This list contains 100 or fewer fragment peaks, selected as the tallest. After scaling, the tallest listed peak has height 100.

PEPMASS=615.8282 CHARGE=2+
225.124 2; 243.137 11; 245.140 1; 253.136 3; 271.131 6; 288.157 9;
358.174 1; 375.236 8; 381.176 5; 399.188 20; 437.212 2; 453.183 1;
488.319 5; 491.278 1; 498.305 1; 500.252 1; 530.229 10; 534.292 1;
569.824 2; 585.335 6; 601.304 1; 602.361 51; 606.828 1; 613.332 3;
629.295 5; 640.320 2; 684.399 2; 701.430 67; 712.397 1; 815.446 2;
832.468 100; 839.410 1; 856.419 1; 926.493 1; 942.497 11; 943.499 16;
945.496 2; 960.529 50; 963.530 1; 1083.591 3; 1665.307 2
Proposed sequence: [+42.0106]-DLQMVNISLR
Posterior probability: 0.75
Close rivals: none
Precursor neutral mass: 1229.642 Da
Explained peaks: 243.137: a(2), 271.131: b(2), 375.236: y(3), 381.176: b(3)-H2O, 399.188: b(3), 488.319: y(4), 530.229: b(4), 585.335: y(5)-NH3, 601.304: a(5), 602.361: y(5), 606.828: precursor-H2O++, 629.295: b(5), 684.399: y(6)-NH3, 701.430: y(6), 815.446: y(7)-NH3, 832.468: y(7), 856.419: b(7), 943.499: y(8)-NH3, 960.529: y(8)

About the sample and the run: Species listed for the study: Caenorhabditis elegans and Homo sapiens. Digestion of the proteins employed trypsin. The data come from timsTOF Pro.